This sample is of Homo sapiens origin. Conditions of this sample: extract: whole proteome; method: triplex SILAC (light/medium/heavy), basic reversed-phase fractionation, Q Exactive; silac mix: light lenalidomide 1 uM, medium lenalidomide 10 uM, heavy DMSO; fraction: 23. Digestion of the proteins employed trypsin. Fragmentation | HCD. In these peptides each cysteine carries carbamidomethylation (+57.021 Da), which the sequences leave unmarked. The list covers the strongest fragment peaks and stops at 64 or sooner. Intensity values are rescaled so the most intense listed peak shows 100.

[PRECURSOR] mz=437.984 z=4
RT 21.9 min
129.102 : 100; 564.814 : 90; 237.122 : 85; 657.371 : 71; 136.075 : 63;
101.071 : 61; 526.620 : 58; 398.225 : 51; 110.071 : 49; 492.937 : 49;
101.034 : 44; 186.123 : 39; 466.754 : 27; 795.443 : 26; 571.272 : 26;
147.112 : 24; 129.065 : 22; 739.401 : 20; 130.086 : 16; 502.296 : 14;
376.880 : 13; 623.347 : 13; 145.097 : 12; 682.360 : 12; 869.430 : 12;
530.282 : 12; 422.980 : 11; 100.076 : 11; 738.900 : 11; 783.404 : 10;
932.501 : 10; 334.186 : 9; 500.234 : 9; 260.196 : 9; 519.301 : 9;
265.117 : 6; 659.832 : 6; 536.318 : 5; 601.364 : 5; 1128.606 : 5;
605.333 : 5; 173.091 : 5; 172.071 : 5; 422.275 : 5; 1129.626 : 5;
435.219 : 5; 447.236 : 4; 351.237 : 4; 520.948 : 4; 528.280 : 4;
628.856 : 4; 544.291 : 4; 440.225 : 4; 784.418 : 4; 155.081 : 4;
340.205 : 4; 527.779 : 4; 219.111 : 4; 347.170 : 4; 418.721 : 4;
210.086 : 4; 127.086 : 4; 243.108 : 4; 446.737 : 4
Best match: [Carbamyl]-GATYGKPVHHGVNQLK (almost certain)
Matched intensity: 79%; Source protein: Large ribosomal subunit protein eL15 (RPL15, P61313); Location: 78-93; Organism: Homo sapiens; Neutral mass: 1747.907 Da
Fragment assignments: 129.102 (y_1-H2O+), 564.814 (y_10++), 237.122 (int TY-CO), 657.371 (y_12++), 136.075 (imm(Y)), 101.071 (imm(Q)), 526.620 (y_14+++), 398.225 (y_7++), 110.071 (imm(H)), 492.937 (y_13+++), 101.034 (b_1+), 186.123 (int GK), 466.754 (y_8++), 795.443 (y_7+), 147.112 (y_1+), 130.086 (y_1-NH3+), 502.296 (y_4+), 376.880 (y_10+++), 145.097 (int AT-CO), 738.900 (y_13++), 932.501 (y_8+), 334.186 (int PVH), 260.196 (y_2+), 265.117 (int TY), 601.364 (y_5+), 173.091 (int AT), 172.071 (b_2+), 628.856 (y_11++), 155.081 (int AT-H2O), 243.108 (int NQ)